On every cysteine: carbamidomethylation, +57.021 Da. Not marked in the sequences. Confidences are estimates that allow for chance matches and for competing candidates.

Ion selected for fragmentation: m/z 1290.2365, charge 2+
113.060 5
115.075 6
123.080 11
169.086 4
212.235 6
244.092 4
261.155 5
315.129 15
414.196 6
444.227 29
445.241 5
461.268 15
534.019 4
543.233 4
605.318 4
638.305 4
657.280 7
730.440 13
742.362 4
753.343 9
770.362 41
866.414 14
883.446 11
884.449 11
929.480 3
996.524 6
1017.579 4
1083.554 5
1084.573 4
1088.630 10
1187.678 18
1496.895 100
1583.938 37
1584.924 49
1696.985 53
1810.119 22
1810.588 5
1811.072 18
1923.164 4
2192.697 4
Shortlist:
- DQAVENILLSPLVVASSLGLVSLGGK: 99%
Mods: none
Theoretical neutral mass: 2578.4582 Da
Mass error: +0.1 ppm
Bond coverage: 15 of 25
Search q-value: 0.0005
Species: Mus musculus
Fragment ions: 261.155 y(3), 461.268 y(5), 730.440 y(8), 1017.579 y(11), 1088.630 y(12), 1187.678 y(13), 1496.895 y(16), 1583.938 y(17), 1696.985 y(18), 1810.119 y(19), 1923.164 y(20), 244.092 b(2), 315.129 b(3), 414.196 b(4), 543.233 b(5), 657.280 b(6), 770.362 b(7), 883.446 b(8), 996.524 b(9), 1083.554 b(10), 753.343 b(7)-NH3, 866.414 b(8)-NH3, 884.449 b(8) M+1

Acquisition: Species listed for the study: Homo sapiens and Mus musculus. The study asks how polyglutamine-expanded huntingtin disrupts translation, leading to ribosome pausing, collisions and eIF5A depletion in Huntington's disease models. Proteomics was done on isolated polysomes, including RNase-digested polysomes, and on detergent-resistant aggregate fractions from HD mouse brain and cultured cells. Sample details: method: HCD, Orbitrap MS/MS peak list (MaxQuant). enzyme=trypsin. Peaks come from MaxQuant's processed lists, in which most multiply charged fragments are given as 1+.